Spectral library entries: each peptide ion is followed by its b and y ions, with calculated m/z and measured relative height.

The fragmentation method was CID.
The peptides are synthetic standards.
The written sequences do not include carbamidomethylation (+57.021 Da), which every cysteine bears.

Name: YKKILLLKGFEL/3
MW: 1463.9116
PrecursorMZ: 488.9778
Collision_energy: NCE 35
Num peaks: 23
261.145 1 y2
292.166 4 b2
323.718 4 b5^2+
353.710 1 y6^2+
380.260 16 b6^2+
410.252 4 y7^2+
420.261 1 b3
436.802 5 b7^2+
465.234 2 y4
466.794 7 y8^2+
500.850 4 b8^2+
529.360 2 b9^2+
533.345 4 b4
587.384 8 y10^2+
593.329 9 y5
602.894 18 b10^2+
646.429 7 b5
651.431 2 y11^2+
667.416 100 b11^2+
706.413 16 y6
759.513 5 b6
819.497 6 y7
872.597 5 b7

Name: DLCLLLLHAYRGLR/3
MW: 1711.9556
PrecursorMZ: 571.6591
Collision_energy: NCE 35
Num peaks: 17
229.118 5 b2
332.698 2 y5^2+
368.217 6 y6^2+
389.149 12 b3
436.746 13 y7^2+
489.776 6 b8^2+
493.288 23 y8^2+
502.233 5 b4
549.830 30 y9^2+
606.826 36 b10^2+
615.317 4 b5
662.914 67 y11^2+
664.389 12 y5
728.401 3 b6
735.426 2 y6
742.930 100 y12^2+
841.485 2 b7

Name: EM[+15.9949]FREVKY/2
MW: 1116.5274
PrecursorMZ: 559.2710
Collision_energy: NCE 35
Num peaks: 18
182.081 11 y1
269.647 1 y4^2+
277.085 2 b2
310.176 25 y2
404.687 5 b6^2+
409.245 20 y3
421.232 3 y6^2+
424.154 3 b3
468.734 100 b7^2+
494.750 18 y7^2+
538.287 12 y4
580.255 4 b4
694.388 3 y5
709.297 34 b5
808.366 74 b6
841.457 10 y6
936.461 16 b7
988.492 5 y7

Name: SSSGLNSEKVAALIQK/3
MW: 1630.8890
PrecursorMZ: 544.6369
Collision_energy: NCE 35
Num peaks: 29
175.071 9 b2
262.103 1 b3
275.171 5 y2
286.692 2 y5^2+
322.211 11 y6^2+
371.745 7 y7^2+
388.255 22 y3
432.209 16 b5
435.792 4 y8^2+
445.714 10 b9^2+
495.249 38 b10^2+
500.314 6 y9^2+
501.340 34 y4
530.767 30 b11^2+
566.286 10 b12^2+
572.377 68 y5
600.851 33 y11^2+
622.828 14 b13^2+
633.284 1 b7
643.414 93 y6
657.393 10 y12^2+
679.370 14 b14^2+
685.904 35 y13^2+
729.420 100 y14^2+
742.482 19 y7
743.399 24 b15^2+
772.936 9 y15^2+
890.421 8 b9
989.490 4 b10

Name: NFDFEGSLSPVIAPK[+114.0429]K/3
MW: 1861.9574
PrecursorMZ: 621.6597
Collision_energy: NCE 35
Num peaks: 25
262.119 11 b2
335.716 2 y5^2+
377.146 4 b3
389.251 1 y2
433.777 48 y7^2+
477.293 14 y8^2+
486.303 27 y3
524.214 4 b4
533.835 2 y9^2+
557.341 25 y4
577.351 4 y10^2+
605.861 13 y11^2+
653.257 11 b5
670.425 38 y5
710.278 2 b6
743.917 23 y13^2+
769.493 4 y6
797.310 2 b7
801.430 100 y14^2+
866.546 14 y7
874.965 7 y15^2+
910.394 5 b8
953.578 2 y8
997.426 10 b9
1193.547 4 b11

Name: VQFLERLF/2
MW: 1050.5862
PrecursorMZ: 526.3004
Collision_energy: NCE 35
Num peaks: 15
166.086 4 y1
228.134 38 b2
279.170 4 y2
375.203 15 b3
387.219 5 b6^2+
435.271 13 y3
443.761 19 b7^2+
476.766 7 y7^2+
488.287 6 b4
564.314 15 y4
617.329 3 b5
677.398 21 y5
773.430 7 b6
824.466 100 y6
886.515 14 b7

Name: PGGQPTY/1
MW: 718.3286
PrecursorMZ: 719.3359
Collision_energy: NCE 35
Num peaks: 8
212.103 2 b3
283.129 5 y2
340.162 100 b4
380.182 37 y3
437.214 7 b5
508.240 1 y4
538.262 27 b6
622.283 5 y6

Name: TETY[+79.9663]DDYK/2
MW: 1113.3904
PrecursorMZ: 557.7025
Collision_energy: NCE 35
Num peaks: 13
231.098 22 b2
310.176 25 y2
332.145 2 b3
425.203 3 y3
442.657 5 y6^2+
507.179 2 y7^2+
540.230 15 y4
575.175 2 b4
690.202 2 b5
783.260 12 y5
805.229 22 b6
884.307 100 y6
968.292 1 b7

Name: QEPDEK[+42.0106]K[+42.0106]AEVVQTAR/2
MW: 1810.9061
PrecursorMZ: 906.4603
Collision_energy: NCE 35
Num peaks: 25
347.204 5 y3
470.188 1 b4
475.262 17 y4
570.264 2 b9^2+
574.331 24 y5
599.231 3 b5
607.349 3 y10^2+
673.399 13 y6
729.383 4 y12^2+
769.336 9 b6
777.910 100 y13^2+
802.442 15 y7
842.431 7 y14^2+
873.479 31 y8
939.442 4 b7
1010.479 3 b8
1043.584 15 y9
1139.521 4 b9
1213.690 7 y10
1238.590 6 b10
1337.658 6 b11
1342.733 3 y11
1465.717 2 b12
1554.812 8 y13
1637.802 1 b14

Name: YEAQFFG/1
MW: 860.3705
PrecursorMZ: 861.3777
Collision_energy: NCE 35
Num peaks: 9
293.113 9 b2
364.150 12 b3
370.176 3 y3
492.209 18 b4
498.235 6 y4
569.272 16 y5
639.277 72 b5
698.314 7 y6
786.346 100 b6

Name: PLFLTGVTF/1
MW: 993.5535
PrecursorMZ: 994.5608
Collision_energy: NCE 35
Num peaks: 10
358.213 13 b3
471.297 14 b4
524.271 8 y5
572.344 21 b5
629.366 34 b6
637.356 8 y6
728.434 100 b7
784.424 9 y7
829.482 93 b8
897.508 3 y8

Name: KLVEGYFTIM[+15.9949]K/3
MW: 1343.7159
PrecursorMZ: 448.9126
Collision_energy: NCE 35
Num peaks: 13
254.644 22 y4^2+
328.178 89 y5^2+
345.695 33 b6^2+
407.232 33 y3
409.709 22 y6^2+
419.229 56 b7^2+
470.297 44 b4
508.280 100 y4
527.319 33 b5
552.276 89 y9^2+
599.812 22 b10^2+
655.348 67 y5
690.382 67 b6

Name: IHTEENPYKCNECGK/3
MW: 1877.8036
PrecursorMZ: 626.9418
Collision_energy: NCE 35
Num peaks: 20
251.150 17 b2
352.198 1 b3
364.165 3 y3
448.192 2 y7^2+
578.250 5 y9^2+
607.250 2 y5
610.283 3 b5
635.271 5 y10^2+
636.788 1 b10^2+
699.792 5 y11^2+
724.326 3 b6
758.330 2 b12^2+
764.314 11 y12^2+
767.281 7 y6
814.838 100 y13^2+
866.856 2 b14^2+
883.367 2 y14^2+
895.376 4 y7
984.442 2 b8
1155.492 1 y9

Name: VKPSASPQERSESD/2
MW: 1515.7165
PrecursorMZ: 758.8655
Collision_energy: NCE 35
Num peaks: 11
570.325 2 b6
593.253 2 y5
645.284 100 y12^2+
648.831 7 b12^2+
692.347 4 b13^2+
709.331 7 y13^2+
947.406 10 y8
1034.438 7 y9
1105.476 3 y10
1192.508 1 y11
1289.560 31 y12